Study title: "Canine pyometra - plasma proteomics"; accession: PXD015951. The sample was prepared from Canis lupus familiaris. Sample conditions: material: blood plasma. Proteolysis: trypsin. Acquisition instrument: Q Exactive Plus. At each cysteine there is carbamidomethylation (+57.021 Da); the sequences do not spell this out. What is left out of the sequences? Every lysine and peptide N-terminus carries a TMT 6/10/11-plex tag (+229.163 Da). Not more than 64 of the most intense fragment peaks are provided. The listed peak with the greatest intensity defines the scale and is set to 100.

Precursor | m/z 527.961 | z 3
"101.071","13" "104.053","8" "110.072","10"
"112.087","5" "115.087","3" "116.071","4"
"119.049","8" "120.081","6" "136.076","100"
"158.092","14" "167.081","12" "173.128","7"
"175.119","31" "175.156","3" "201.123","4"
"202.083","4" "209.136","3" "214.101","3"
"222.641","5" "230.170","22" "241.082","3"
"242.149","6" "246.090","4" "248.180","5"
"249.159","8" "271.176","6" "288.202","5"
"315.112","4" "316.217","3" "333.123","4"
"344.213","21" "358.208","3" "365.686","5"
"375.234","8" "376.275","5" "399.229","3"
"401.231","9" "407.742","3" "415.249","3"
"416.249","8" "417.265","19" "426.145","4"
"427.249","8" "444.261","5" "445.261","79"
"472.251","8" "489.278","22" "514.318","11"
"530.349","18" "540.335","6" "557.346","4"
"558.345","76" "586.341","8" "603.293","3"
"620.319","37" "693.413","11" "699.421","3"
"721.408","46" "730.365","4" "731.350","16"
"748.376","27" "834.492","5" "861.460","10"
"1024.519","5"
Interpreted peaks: 175.12 is y1 +R | 288.20 is y2 +L | 375.23 is y3 +S | 489.28 is y4 +N | 620.32 is y5 +M | 748.38 is y6 +Q | 861.46 is y7 +L | 1024.52 is y8 +Y | 344.21 is b1 +N | 445.26 is b2 +T | 558.35 is b3 +L | 721.41 is b4 +Y | 834.49 is b5 +L | 158.09 is y1-NH3 | 271.18 is y2-NH3 | 358.21 is y3-NH3 | 472.25 is y4-NH3 | 603.29 is y5-NH3 | 730.37 is y6-H2O | 731.35 is y6-NH3 | 365.69 is y6-H2O²⁺ | 427.25 is b2-H2O | 540.34 is b3-H2O | 316.22 is a1 | 417.27 is a2 | 530.35 is a3 | 693.41 is a4 | 173.13 is SL-CO internal | 201.12 is SL internal | 202.08 is NS internal | 242.15 is LQ internal | 246.09 is MN internal | 315.11 is MNS-H2O internal | 333.12 is MNS internal | 101.07 is imm Q | 104.05 is imm M | 112.09 is imm R-NH3 | 136.08 is imm Y | 230.17 is intact tag
Suggested sequence: NTLYLQMNSLR (99%)
PTMs: only the fixed ones | Formula: C66[13C]4H117N18[15N]O20S | Calculated monoisotopic mass: 1580.8548 Da | Explained intensity: 83% | Neutral mass: 1580.861 Da